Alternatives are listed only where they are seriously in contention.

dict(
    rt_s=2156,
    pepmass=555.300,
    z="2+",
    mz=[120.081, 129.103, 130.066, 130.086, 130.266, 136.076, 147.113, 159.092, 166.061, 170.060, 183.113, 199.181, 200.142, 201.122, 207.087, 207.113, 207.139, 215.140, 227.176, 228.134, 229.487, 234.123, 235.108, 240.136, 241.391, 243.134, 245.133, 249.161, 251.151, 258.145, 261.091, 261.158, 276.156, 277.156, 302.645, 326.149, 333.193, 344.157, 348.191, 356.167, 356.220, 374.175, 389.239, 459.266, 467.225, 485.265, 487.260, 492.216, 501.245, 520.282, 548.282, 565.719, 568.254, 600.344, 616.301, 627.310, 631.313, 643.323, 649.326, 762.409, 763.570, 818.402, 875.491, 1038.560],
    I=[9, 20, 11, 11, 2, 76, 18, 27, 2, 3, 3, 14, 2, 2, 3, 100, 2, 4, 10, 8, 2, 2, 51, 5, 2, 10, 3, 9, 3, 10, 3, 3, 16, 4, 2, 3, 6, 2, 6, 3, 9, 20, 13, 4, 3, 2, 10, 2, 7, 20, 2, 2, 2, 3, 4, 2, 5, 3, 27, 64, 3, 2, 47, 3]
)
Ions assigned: 129.103 [y1-H2O] | 130.086 [y1-NH3] | 136.076 [imm Y] | 147.113 [y1] | 199.181 [internal-IL-CO] | 207.113 [a2] | 215.140 [internal-LE-CO] | 227.176 [internal-IL] | 235.108 [b2] | 243.134 [internal-LE] | 245.133 [internal-ML] | 249.161 [internal-YI-CO] | 258.145 [y2-H2O] | 261.091 [internal-EM] | 276.156 [y2] | 277.156 [internal-YI] | 348.191 [b3] | 356.167 [internal-LEM-H2O] | 356.220 [internal-ILE] | 374.175 [internal-LEM] | 389.239 [y3] | 487.260 [internal-ILEM] | 520.282 [y4] | 631.313 [y5-H2O] | 649.326 [y5] | 762.409 [y6] | 875.491 [y7] | 1038.560 [y8]
Best hit: AYILEMLEK
Estimated confidence: very high, 99%
Elemental formula: C51H84N10O15S
Intensity explained: 80%
Cleavages seen: 8 of 8
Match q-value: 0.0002
Observed mass: 1108.585 Da
Order not shown by the fragments: none

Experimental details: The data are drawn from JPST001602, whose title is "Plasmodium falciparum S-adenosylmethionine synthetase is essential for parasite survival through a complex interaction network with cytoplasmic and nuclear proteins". Recorded for this sample: organism: Plasmodium falciparum; strain: NF54; extract: streptavidin pull-down of biotinylated proteins; method: nanoLC-MS/MS Orbitrap Exploris 480 DDA positive mode. Digested with trypsin. Spectra were acquired by HCD fragmentation.